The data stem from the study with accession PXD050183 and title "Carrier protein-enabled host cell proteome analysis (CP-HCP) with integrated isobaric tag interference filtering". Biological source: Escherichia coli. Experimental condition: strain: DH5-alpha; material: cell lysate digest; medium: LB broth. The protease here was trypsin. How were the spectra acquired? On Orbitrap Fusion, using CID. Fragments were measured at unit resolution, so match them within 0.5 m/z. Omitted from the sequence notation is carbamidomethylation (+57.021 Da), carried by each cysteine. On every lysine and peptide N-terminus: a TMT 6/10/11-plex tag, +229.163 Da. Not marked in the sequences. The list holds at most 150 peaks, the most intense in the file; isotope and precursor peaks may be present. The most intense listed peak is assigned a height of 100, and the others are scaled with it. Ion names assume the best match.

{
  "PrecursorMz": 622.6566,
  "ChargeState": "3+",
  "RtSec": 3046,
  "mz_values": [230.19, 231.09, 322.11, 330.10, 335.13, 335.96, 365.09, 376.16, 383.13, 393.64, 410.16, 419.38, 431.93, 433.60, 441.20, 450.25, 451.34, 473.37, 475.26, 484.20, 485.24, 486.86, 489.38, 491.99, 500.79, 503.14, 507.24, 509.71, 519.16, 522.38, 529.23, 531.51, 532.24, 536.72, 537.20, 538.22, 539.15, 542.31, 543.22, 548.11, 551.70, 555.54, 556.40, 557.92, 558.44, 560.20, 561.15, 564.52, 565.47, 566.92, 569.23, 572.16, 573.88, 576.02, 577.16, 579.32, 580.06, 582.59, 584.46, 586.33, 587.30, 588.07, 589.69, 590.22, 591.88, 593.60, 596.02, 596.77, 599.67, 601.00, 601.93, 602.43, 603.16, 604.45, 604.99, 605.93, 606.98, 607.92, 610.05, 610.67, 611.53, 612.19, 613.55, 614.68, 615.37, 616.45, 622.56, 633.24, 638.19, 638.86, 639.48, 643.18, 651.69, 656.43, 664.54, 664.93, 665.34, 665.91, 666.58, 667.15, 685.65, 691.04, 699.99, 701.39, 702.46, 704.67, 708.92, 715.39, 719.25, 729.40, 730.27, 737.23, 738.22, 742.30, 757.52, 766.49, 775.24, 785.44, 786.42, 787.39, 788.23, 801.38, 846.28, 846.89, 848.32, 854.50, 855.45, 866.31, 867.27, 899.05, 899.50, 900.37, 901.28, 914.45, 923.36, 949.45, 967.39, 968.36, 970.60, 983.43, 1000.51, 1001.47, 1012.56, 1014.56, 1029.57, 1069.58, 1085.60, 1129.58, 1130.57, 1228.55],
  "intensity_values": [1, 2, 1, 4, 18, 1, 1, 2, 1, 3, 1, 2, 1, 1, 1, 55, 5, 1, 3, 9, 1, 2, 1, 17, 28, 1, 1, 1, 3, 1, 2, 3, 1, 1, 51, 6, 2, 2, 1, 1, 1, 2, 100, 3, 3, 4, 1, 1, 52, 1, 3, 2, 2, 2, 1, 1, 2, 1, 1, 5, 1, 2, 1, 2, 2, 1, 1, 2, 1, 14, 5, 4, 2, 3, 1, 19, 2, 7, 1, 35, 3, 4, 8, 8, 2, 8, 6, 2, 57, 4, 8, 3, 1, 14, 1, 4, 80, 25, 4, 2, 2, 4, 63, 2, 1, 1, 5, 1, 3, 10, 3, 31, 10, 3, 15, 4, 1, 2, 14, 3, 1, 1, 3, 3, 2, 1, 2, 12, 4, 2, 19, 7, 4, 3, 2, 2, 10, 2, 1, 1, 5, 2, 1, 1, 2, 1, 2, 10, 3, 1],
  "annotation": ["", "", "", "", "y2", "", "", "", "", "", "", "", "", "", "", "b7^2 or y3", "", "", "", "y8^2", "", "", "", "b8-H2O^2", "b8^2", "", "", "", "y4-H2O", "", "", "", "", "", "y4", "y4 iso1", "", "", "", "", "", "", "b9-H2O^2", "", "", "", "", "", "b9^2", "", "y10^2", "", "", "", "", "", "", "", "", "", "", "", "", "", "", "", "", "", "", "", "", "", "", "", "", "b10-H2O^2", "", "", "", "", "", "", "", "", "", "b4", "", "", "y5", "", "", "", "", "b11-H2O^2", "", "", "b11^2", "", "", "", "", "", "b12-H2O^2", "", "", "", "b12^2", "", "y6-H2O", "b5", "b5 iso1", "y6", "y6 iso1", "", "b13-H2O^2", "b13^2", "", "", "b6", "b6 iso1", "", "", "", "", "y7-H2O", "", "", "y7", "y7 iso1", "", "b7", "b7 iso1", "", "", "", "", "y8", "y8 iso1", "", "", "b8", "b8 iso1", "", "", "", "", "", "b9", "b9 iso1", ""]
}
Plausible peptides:
1) ESGLLGLTEVTSDCR	confident, 99%
Modified residues: only the fixed ones; Calculated mass: 1864.9403 Da; Explained intensity: 71%; Bonds covered: 10 of 14; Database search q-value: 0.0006; Source protein: Acetate kinase (ackA, P0A6A5); Residues: 273-287; Species: Escherichia coli